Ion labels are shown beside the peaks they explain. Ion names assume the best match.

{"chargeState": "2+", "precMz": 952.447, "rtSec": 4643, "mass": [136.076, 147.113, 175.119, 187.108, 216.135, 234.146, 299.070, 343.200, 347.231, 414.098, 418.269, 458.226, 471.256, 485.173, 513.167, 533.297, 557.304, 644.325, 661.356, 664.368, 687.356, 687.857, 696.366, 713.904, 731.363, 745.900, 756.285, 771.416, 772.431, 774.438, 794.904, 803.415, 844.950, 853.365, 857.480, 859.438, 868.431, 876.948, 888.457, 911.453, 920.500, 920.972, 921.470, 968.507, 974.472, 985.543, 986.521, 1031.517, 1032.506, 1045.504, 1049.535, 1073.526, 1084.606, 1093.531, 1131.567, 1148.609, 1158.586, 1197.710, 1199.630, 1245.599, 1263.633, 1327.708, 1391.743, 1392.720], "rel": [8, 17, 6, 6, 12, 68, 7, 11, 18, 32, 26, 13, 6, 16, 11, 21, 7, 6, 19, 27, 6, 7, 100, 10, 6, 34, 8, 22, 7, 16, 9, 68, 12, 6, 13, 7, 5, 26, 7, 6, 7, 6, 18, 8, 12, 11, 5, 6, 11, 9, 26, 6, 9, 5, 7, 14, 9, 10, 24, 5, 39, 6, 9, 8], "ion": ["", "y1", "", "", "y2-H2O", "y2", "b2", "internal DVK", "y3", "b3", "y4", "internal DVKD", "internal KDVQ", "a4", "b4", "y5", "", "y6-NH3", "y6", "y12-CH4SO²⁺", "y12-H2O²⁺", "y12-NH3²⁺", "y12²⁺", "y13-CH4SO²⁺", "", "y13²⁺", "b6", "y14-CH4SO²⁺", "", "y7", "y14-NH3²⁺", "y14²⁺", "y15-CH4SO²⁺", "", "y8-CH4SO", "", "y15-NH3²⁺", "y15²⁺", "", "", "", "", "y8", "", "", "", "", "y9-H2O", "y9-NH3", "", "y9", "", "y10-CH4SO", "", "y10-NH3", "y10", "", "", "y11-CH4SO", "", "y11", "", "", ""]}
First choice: C[+47.9847]FDVKDVQM[+15.9949]LQDAISK - fairly high
Molecular formula: C79H130N20O30S2; Monoisotopic mass: 1902.8703 Da; Share of listed intensity explained: 81%; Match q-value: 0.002; From protein: Hsp90 co-chaperone Cdc37 (CDC37, Q16543); Species: Homo sapiens; Order not shown by the fragments: none

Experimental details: The origin of the sample is Homo sapiens. Sample details: strain: HEK293T; material: cells; genotype: overexpression of Flag-tagged human RIPK1; treatment: anti-Flag pull-down of Flag-RIPK1; extract: anti-Flag immunoprecipitate, in-gel tryptic digest. For digestion, trypsin was used. The instrument in this experiment was Orbitrap Fusion; ions were fragmented by HCD.